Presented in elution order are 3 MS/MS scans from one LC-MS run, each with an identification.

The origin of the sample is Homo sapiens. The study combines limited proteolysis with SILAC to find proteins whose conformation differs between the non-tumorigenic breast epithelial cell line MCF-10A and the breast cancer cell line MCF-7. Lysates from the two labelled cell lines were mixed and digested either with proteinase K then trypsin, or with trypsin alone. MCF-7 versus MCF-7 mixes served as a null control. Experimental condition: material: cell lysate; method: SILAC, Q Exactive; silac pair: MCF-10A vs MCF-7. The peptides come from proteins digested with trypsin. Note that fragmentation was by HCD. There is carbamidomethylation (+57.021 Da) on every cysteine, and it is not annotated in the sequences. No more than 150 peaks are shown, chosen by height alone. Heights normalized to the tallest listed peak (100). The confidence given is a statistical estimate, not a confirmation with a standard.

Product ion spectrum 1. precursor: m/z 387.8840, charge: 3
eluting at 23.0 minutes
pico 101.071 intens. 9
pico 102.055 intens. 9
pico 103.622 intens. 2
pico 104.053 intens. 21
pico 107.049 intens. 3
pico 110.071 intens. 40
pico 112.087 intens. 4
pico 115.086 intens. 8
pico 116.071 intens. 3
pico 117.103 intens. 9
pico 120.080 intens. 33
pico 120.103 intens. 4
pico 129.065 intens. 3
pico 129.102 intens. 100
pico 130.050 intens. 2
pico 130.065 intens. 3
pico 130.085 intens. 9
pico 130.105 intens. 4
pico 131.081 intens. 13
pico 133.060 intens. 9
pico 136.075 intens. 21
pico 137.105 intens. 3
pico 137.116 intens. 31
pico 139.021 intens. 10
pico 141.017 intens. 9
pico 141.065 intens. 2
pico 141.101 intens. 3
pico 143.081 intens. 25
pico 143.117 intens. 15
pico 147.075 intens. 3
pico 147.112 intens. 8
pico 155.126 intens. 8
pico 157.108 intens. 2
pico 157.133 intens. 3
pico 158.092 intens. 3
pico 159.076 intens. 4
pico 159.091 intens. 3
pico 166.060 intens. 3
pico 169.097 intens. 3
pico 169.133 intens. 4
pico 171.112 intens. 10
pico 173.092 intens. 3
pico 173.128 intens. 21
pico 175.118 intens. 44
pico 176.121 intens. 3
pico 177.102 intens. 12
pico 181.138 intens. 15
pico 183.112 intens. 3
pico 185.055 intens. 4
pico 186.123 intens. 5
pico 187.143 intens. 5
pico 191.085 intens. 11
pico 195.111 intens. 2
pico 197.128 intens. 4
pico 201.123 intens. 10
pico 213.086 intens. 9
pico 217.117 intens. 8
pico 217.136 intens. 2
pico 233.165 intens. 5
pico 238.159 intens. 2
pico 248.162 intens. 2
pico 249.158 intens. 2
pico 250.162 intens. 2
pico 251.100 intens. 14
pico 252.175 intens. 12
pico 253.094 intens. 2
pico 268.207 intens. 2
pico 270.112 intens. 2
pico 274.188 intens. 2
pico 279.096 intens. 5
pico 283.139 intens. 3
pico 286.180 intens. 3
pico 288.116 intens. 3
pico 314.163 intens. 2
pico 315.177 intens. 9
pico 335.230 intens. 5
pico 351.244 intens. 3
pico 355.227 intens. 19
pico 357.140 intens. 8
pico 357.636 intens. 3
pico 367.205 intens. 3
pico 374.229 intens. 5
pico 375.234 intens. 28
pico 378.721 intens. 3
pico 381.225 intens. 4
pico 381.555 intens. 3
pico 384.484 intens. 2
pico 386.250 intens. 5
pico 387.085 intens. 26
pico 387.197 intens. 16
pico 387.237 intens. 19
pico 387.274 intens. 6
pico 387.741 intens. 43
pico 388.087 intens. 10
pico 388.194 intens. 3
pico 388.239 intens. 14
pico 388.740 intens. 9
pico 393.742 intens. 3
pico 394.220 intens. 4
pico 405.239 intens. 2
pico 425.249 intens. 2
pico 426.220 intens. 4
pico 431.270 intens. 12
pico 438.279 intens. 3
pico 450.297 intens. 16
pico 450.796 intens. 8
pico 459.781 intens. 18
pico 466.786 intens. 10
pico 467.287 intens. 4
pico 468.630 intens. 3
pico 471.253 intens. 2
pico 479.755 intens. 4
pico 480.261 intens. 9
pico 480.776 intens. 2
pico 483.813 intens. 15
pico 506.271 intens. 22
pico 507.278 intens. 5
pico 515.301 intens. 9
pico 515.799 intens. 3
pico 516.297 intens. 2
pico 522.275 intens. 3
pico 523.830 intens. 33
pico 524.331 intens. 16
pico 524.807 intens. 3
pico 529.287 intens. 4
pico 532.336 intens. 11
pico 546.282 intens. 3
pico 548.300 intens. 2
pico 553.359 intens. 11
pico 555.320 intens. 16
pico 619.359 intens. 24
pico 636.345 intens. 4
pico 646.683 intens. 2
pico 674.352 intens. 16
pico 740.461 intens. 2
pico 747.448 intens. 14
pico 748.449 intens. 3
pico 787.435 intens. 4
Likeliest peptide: NN(deam)GKKLMTVR (0.85) or N(deam)NGKKLMTVR (0.15)
The doubt is over which residue is modified.
Organism: Homo sapiens
Assignments for the first candidate: 175.118 y(1) | 274.188 y(2) | 375.234 y(3) | 506.271 y(4) | 619.359 y(5) | 747.448 y(6) | 374.229 y(6)++ | 438.279 y(7)++ | 466.786 y(8)++ | 157.108 y(1)-H2O | 158.092 y(1)-NH3 | 515.301 y(9)-H2O++ | 104.053 M immonium | 112.087 R-NH3 immonium | 176.121 y(1) iso1 | 467.287 y(8)++ iso1 | 507.278 y(4) iso1 | 515.799 y(9)-H2O++ iso1 | 516.297 y(9)-H2O++ iso2 | 748.449 y(6) iso1

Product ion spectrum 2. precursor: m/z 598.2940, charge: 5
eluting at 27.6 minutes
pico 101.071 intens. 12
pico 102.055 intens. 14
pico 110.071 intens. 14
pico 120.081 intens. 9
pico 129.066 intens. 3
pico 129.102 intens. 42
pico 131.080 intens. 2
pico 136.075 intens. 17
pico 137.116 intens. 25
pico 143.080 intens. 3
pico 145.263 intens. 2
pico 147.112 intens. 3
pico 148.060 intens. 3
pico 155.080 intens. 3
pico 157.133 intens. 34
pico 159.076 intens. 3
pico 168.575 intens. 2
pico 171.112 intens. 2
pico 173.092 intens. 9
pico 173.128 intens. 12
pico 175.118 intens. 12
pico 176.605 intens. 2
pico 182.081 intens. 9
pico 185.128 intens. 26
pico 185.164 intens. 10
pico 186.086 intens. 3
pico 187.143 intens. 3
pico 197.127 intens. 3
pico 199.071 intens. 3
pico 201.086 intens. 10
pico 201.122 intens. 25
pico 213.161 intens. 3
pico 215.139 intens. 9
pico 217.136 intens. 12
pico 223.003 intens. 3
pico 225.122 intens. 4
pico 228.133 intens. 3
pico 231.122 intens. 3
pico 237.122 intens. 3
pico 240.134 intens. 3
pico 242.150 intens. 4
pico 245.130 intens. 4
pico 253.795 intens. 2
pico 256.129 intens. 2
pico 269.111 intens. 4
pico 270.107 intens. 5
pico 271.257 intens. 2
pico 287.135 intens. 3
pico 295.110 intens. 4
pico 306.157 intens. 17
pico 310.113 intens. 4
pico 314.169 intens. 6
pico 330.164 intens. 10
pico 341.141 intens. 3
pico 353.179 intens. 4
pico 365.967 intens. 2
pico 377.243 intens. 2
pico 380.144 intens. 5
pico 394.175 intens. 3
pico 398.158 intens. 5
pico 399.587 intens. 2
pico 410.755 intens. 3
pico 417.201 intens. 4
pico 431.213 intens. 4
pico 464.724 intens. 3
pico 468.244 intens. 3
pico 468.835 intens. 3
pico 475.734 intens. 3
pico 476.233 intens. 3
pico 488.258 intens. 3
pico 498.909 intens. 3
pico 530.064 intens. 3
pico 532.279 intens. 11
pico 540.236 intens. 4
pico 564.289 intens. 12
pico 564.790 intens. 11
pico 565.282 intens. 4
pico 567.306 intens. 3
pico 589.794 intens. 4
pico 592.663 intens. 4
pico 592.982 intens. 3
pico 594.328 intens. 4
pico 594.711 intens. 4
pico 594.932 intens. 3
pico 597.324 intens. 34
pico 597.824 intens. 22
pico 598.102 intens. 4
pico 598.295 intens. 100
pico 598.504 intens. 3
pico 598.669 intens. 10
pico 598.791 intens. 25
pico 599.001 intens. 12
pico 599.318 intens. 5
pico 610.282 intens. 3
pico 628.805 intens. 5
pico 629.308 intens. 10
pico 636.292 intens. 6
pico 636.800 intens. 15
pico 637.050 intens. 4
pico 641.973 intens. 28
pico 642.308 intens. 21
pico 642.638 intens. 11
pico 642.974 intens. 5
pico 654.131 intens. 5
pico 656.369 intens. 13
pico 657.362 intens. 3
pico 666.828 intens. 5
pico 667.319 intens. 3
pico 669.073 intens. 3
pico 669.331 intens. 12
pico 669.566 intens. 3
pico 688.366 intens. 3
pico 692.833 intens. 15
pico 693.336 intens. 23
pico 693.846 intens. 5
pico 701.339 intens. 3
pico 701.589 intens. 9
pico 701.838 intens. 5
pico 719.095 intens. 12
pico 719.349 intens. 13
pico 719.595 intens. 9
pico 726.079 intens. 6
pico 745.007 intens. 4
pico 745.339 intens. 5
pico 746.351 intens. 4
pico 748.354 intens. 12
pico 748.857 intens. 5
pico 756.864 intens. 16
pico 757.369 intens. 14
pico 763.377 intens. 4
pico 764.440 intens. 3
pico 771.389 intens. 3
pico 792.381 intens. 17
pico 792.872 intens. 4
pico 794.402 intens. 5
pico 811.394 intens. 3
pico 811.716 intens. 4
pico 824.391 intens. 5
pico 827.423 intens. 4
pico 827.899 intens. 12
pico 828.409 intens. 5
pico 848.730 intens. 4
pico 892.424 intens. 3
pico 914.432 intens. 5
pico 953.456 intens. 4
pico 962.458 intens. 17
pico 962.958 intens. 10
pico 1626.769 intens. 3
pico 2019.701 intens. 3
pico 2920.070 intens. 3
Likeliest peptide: LAELQAKHGDPGDAAQQEAKHREAEMR picked at isotope +1 (0.90)
Organism: Homo sapiens
Assignments: 175.118 y(1) | 306.157 y(2) | 464.724 y(7)++ | 564.289 y(9)++ | 628.805 y(10)++ | 692.833 y(11)++ | 756.864 y(12)++ | 792.381 y(13)++ | 827.899 y(14)++ | 962.458 y(17)++ | 641.973 y(17)+++ | 745.007 y(20)+++ | 811.394 y(22)+++ | 185.128 b(2) | 314.169 b(3) | 532.279 b(10)++ | 666.828 b(13)++ | 748.354 y(12)-NH3++ | 953.456 y(17)-H2O++ | 693.336 b(14)-H2O++ | 157.133 a(2) | 270.107 int. GDP | 310.113 int. HGD | 341.141 int. PGDA | 540.236 int. PGDAAQ | 101.071 Q immonium | 102.055 E immonium | 110.071 H immonium | 564.790 y(9)++ iso1 | 629.308 y(10)++ iso1 | 642.308 y(17)+++ iso1 | 642.638 y(17)+++ iso2 | 642.974 y(17)+++ iso3 | 745.339 y(20)+++ iso1 | 748.857 y(12)-NH3++ iso1 | 757.369 y(12)++ iso1 | 962.958 y(17)++ iso1

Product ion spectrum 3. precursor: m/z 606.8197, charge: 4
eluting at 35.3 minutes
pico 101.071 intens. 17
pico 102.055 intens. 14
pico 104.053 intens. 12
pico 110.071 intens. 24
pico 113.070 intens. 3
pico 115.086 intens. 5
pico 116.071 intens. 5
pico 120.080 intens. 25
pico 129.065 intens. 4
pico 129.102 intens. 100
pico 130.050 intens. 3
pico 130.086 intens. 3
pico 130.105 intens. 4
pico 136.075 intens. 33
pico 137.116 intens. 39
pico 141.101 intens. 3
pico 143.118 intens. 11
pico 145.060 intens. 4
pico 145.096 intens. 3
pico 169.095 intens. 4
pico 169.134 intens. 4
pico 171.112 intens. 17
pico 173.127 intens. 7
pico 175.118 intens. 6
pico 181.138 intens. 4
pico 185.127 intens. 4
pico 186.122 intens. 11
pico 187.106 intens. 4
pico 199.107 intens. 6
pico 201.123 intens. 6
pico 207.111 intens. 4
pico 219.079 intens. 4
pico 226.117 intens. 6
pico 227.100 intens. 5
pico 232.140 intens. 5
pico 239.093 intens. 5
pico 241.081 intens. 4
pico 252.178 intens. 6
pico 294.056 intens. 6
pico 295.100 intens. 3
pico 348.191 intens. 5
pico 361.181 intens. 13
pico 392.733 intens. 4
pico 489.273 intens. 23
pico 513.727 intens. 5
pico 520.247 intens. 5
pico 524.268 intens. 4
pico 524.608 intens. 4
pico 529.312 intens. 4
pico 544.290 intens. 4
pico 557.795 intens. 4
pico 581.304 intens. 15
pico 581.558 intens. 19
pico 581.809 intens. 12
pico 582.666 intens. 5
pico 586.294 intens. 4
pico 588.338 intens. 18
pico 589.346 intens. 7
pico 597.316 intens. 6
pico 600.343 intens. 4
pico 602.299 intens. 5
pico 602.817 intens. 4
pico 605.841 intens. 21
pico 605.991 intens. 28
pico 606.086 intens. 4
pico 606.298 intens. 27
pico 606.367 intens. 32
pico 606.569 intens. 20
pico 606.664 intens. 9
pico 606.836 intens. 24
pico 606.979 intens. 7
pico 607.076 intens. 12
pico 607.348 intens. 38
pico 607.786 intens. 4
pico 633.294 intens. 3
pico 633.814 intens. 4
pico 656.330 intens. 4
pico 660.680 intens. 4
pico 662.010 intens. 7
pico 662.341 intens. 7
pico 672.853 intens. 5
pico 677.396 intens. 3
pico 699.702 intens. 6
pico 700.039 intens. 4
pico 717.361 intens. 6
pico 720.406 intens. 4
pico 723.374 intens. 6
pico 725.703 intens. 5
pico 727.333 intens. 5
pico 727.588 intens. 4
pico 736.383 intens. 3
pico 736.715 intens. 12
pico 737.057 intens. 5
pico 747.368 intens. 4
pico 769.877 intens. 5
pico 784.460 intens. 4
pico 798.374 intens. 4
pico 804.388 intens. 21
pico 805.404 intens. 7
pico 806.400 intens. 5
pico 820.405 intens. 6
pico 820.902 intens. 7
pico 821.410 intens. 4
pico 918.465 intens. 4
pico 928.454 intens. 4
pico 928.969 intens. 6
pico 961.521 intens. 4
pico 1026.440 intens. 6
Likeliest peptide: TPQLKDSSQTSRFYPVVKEGR picked at isotope +1 (0.90)
Organism: Homo sapiens
Assignments: 175.118 y(1) | 232.140 y(2) | 361.181 y(3) | 489.273 y(4) | 588.338 y(5) | 784.460 y(7) | 392.733 y(7)++ | 928.454 y(16)++ | 662.010 y(17)+++ | 699.702 y(18)+++ | 581.304 y(20)++++ | 199.107 b(2) | 820.405 b(14)++ | 918.465 b(16)++ | 656.330 b(12)-H2O++ | 171.112 a(2) | 606.569 prec++++ | 101.071 Q immonium | 102.055 E immonium | 120.080 F immonium | 136.075 Y immonium | 581.558 y(20)++++ iso1 | 581.809 y(20)++++ iso2 | 589.346 y(5) iso1 | 662.341 y(17)+++ iso1 | 700.039 y(18)+++ iso1 | 820.902 b(14)++ iso1 | 821.410 b(14)++ iso2